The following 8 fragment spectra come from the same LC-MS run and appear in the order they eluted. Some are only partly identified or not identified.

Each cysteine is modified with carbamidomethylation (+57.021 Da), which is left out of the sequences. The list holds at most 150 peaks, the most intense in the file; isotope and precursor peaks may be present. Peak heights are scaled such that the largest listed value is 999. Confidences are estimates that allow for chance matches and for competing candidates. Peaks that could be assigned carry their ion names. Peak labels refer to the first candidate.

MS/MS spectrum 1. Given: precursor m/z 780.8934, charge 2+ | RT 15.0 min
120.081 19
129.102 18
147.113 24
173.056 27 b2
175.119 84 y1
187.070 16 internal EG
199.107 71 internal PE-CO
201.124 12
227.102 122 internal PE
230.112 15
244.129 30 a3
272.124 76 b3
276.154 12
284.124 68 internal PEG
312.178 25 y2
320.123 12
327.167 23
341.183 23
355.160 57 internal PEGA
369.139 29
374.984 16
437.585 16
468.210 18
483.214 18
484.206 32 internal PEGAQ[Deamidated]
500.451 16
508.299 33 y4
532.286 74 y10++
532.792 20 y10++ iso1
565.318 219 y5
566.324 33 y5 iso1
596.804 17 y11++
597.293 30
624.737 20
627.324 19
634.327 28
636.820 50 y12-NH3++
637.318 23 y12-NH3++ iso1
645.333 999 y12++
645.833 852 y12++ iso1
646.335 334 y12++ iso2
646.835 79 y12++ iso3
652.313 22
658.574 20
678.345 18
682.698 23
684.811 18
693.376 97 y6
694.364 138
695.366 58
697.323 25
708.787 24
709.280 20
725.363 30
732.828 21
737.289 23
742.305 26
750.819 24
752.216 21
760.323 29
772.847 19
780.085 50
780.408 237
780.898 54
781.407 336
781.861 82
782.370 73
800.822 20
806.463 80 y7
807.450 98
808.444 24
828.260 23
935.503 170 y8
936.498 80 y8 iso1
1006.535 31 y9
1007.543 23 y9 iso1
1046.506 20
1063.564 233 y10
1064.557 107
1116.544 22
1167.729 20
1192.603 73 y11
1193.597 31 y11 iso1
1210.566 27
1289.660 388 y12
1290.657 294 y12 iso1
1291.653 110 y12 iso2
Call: DGVPEGAQ[Deamidated]LQGPVHR
Estimated confidence: 50%
Other contenders: DGVPEGAQLQ[Deamidated]GPVHR (prob. 50%)
The peaks do not settle the modification site.

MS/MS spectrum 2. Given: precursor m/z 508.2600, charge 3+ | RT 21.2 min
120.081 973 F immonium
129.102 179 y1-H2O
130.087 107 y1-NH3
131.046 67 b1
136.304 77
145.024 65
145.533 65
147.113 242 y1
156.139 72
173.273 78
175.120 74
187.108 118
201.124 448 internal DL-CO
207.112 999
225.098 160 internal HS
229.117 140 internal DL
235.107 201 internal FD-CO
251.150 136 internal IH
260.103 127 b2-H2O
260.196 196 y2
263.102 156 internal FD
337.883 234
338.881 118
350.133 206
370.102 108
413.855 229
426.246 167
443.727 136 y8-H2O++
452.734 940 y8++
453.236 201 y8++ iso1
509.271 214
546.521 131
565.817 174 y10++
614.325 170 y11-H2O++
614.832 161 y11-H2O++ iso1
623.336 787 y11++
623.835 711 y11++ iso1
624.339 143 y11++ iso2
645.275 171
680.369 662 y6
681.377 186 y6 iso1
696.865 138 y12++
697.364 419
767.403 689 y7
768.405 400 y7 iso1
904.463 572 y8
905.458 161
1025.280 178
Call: [Carbamyl]-SFDLIHSPHGELK
Estimated confidence: 99%
Calculated monoisotopic mass: 1521.7576 Da
Residues whose order the peaks leave open: P8-E11

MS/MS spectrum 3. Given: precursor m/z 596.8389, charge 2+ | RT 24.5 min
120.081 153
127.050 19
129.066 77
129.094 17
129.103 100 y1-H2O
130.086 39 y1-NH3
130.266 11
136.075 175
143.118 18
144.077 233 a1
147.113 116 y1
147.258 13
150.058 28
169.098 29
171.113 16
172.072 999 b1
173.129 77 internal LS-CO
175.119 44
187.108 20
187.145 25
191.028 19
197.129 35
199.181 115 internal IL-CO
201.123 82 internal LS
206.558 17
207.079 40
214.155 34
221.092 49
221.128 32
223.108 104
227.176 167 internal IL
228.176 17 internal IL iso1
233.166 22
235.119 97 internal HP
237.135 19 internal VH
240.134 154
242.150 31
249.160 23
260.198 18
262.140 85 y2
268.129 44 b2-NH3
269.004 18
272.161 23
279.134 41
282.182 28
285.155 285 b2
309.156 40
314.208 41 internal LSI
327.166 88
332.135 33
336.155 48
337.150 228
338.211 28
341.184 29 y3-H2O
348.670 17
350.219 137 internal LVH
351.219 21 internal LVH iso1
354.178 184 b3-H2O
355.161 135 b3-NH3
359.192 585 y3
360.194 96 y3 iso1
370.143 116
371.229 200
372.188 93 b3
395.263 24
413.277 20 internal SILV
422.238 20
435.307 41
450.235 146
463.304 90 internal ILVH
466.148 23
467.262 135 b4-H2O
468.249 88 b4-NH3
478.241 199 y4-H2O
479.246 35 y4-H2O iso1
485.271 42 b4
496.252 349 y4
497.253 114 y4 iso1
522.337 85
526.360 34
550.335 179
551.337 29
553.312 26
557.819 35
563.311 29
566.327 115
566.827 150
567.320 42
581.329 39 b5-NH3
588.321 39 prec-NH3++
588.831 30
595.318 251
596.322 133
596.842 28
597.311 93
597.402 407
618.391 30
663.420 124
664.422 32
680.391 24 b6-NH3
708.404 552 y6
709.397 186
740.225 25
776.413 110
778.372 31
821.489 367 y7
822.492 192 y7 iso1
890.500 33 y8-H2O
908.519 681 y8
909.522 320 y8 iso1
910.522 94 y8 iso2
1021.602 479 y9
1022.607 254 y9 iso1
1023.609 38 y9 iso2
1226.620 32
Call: [Carbamyl]-QLSILVHPDK
Estimated confidence: 99%
Calculated monoisotopic mass: 1191.6612 Da
Residues whose order the peaks leave open: L5-V6

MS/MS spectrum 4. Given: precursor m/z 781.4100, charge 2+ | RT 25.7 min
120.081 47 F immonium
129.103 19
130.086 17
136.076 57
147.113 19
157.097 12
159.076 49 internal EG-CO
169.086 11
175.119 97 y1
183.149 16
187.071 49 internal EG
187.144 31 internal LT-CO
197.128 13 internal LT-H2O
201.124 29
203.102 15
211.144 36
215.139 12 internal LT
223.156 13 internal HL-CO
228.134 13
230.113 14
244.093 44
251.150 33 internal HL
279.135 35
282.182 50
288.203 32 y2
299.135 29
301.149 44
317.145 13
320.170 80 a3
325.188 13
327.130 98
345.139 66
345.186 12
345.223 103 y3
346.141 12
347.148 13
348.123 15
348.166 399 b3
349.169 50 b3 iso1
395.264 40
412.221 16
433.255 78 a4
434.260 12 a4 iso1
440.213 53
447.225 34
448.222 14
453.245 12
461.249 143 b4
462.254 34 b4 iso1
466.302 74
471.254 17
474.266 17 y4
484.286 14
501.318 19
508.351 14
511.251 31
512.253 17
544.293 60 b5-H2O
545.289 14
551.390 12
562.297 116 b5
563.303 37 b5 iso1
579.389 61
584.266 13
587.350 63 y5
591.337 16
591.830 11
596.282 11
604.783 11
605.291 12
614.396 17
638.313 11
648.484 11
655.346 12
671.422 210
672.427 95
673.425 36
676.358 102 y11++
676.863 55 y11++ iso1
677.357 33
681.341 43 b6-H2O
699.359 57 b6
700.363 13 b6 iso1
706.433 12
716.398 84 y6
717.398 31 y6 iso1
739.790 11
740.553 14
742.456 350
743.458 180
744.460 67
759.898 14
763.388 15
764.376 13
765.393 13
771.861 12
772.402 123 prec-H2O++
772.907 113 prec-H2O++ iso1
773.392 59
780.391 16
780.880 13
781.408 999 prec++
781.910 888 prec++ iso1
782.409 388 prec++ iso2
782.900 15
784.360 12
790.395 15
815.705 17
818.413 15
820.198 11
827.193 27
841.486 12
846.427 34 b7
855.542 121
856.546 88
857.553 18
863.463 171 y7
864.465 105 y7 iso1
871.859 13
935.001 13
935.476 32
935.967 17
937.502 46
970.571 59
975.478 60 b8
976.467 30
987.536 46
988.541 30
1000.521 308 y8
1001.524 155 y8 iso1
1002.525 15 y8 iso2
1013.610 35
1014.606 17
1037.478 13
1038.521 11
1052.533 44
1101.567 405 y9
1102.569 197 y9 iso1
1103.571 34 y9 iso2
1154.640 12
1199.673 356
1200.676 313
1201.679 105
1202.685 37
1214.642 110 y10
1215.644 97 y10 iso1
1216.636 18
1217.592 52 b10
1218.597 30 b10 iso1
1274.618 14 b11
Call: [Gln->pyro-Glu]-QVHLTHFELEGLR
Estimated confidence: 99%
Calculated monoisotopic mass: 1560.8049 Da
Residues whose order the peaks leave open: Q1-V2

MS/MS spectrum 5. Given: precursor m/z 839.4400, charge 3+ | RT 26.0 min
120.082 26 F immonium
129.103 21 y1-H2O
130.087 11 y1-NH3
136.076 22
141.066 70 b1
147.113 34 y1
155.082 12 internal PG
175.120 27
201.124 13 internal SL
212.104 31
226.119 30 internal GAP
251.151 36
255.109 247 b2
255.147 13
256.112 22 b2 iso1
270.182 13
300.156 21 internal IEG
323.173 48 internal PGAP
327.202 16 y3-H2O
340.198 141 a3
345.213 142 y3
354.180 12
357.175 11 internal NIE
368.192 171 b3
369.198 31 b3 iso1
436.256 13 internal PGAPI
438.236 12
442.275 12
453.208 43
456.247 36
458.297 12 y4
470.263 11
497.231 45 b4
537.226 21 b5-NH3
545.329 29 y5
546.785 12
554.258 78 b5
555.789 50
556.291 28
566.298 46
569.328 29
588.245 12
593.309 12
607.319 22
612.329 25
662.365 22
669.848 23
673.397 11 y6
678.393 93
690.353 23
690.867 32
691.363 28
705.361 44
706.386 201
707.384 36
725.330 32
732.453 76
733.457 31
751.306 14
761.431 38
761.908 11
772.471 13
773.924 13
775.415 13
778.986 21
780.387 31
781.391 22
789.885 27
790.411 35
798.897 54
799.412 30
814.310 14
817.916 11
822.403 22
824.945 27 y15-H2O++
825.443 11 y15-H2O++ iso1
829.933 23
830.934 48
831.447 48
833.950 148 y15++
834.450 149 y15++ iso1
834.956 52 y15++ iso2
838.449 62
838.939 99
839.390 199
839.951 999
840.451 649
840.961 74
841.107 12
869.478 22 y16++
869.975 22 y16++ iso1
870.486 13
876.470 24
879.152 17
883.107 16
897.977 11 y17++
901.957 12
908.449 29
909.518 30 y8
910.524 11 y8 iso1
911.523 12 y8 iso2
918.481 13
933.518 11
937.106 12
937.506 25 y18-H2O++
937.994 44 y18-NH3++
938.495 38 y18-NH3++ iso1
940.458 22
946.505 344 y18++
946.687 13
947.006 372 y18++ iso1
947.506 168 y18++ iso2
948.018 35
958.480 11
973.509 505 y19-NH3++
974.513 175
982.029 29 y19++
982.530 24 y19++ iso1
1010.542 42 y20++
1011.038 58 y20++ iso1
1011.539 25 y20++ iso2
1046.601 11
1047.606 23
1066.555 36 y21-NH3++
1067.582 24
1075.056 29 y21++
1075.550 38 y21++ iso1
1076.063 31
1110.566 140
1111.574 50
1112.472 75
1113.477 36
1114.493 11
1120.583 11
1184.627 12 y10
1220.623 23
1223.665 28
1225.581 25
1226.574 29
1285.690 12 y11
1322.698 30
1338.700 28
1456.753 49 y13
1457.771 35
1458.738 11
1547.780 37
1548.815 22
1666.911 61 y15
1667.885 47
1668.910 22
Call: [Carbamyl]-PNIEGAPGAPIGNTFQHVQSLPTK
Estimated confidence: 99%
Calculated monoisotopic mass: 2515.2819 Da
Residues whose order the peaks leave open: P10-I11, G12-N13, F15-Q16, H17-V18, P22-T23
Looks chimeric with: VGLADLHPDVFATAPR [z=2] - 175.120 (y1); 270.182 (b3); 456.247 (b5); 569.328 (b6); 662.365 (y6); 706.386 (b7); 761.431 (y7); 1110.566 (y10)

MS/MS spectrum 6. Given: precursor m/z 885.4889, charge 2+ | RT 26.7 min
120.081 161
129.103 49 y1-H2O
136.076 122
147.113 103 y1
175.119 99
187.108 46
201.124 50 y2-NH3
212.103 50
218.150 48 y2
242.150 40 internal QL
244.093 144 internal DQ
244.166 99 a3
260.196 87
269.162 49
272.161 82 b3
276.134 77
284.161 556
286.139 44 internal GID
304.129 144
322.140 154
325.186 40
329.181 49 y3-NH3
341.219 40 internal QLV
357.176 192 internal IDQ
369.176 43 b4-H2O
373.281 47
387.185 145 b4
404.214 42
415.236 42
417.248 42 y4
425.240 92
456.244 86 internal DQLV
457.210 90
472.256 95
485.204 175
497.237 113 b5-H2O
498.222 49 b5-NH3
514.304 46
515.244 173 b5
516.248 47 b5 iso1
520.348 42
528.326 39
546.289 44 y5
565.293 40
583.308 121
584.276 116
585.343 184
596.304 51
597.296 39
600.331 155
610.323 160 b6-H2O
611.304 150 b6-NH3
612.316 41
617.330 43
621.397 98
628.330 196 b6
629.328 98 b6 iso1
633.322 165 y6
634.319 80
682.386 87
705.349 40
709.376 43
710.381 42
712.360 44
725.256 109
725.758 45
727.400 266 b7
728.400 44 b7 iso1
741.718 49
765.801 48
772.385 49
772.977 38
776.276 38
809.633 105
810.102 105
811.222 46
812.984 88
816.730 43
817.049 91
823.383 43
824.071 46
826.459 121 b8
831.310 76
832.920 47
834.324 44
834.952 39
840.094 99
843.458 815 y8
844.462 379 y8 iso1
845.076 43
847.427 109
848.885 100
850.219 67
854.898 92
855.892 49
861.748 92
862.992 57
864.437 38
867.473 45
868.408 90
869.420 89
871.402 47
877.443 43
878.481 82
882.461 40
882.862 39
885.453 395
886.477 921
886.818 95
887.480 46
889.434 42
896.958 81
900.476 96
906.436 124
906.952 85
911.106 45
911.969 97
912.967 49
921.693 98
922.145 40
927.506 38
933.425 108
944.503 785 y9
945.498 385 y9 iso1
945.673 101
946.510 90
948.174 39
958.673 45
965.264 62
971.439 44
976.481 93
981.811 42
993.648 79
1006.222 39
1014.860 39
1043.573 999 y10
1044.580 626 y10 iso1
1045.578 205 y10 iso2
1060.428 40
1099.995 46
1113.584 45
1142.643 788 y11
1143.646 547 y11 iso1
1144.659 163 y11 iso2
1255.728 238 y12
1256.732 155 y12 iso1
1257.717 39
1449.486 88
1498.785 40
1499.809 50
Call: TGIDQLVVTPISQ[Deamidated]AQAK
Estimated confidence: 55%
Other contenders: TGIDQLVVTPISQAQ[Deamidated]AK (prob. 45%)
The peaks do not settle the modification site.

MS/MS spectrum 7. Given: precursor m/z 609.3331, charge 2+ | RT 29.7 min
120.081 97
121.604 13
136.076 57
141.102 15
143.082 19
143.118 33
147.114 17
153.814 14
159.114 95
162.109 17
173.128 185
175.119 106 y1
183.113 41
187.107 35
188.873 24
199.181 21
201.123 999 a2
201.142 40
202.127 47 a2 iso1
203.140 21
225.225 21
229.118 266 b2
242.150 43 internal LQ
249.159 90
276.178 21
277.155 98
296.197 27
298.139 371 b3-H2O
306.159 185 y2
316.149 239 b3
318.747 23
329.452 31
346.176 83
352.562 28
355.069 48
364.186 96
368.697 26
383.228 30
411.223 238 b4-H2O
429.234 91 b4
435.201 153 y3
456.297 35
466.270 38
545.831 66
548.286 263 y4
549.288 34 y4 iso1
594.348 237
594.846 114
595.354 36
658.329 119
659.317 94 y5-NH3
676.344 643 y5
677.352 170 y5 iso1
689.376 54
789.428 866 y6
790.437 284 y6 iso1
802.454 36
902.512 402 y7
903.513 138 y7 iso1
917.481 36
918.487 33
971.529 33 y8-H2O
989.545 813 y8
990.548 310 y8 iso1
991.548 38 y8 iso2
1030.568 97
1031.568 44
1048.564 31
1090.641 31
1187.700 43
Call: DLSLLQIQ[Deamidated]MR
Estimated confidence: 99%
Calculated monoisotopic mass: 1216.6486 Da
Residues whose order the peaks leave open: D1-L2

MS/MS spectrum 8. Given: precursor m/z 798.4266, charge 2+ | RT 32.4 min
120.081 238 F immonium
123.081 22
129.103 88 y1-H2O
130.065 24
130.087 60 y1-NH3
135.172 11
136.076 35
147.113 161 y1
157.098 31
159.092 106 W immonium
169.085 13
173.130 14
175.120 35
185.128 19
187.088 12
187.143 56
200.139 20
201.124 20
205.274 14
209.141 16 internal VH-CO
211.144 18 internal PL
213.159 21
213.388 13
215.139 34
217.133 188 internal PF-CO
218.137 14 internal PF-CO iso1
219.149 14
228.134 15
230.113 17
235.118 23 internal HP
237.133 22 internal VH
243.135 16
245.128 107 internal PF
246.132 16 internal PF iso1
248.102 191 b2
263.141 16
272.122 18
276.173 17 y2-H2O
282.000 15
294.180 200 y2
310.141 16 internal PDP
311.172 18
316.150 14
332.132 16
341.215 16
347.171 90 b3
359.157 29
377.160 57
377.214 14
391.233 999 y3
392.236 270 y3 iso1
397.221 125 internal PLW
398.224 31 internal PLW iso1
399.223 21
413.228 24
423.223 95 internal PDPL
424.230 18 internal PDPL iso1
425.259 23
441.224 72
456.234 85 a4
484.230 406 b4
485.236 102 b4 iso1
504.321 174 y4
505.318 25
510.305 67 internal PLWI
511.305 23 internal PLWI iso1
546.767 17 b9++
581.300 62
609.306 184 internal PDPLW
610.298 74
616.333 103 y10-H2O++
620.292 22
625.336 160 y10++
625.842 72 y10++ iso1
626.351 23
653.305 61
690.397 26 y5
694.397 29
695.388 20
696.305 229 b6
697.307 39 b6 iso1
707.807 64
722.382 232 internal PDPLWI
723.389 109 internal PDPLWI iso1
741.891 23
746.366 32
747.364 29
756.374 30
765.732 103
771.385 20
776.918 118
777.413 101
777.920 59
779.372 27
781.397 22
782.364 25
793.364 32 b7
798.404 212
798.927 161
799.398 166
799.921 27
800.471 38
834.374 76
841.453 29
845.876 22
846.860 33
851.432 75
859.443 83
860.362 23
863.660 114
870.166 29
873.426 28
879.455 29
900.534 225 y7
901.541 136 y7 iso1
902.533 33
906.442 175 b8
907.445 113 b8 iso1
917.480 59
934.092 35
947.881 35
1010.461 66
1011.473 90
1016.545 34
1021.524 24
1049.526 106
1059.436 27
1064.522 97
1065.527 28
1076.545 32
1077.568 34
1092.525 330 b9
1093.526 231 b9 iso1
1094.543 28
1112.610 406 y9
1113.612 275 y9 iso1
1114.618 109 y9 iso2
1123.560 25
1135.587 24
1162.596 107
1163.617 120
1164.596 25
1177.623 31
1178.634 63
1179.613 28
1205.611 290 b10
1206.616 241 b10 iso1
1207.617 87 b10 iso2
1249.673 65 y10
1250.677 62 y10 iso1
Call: [Carbamyl]-GFVHPDPLWIPFK
Estimated confidence: 99%
Calculated monoisotopic mass: 1594.8296 Da
Residues whose order the peaks leave open: G1-F2, P5-D6

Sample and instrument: Taxonomy: Homo sapiens. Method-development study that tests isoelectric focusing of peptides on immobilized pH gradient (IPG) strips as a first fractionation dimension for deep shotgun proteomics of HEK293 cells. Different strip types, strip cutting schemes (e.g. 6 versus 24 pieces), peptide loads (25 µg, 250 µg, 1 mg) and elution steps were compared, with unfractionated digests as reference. Enzyme: trypsin. Tandem mass spectra were obtained by HCD.